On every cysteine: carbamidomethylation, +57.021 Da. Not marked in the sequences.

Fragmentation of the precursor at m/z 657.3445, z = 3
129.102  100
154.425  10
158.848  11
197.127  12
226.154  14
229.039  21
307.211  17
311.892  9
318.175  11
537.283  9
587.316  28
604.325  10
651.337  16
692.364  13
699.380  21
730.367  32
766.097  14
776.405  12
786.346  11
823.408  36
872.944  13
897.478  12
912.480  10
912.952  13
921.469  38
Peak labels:
129.102  y1-18
921.469  y18(2+)
823.408  y16(2+)
730.367  y15(2+)
587.316  y6
307.211  b3-18
651.337  precursor-18(3+)
226.154  b2
912.952  y18-17(2+)
872.944  y17(2+)
692.364  b13(2+)
897.478  y10
776.405  b15(2+)
197.127  PV internal
318.175  y3
537.283  b9(2+)
Leading candidate: KPVWYAGRDPAAAPATGNK (0.99)
Molecular formula: C89H136N26O25
Calculated mass: 1969.0170 Da
Cleavages seen: 8 of 18
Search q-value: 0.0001
Protein: 2-oxoglutarate dehydrogenase complex component E1 (OGDH, Q02218)

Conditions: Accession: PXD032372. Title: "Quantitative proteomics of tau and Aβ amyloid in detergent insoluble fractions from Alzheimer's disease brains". The sample analysed here came from Homo sapiens. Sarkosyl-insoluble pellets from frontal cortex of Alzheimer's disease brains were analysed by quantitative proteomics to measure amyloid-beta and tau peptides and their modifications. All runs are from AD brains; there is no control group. Conditions of this sample: material: frontal cortex; clinical group: Alzheimer's disease. Protein digestion was performed with Lys-N. Instrument and fragmentation method: Orbitrap Eclipse, HCD.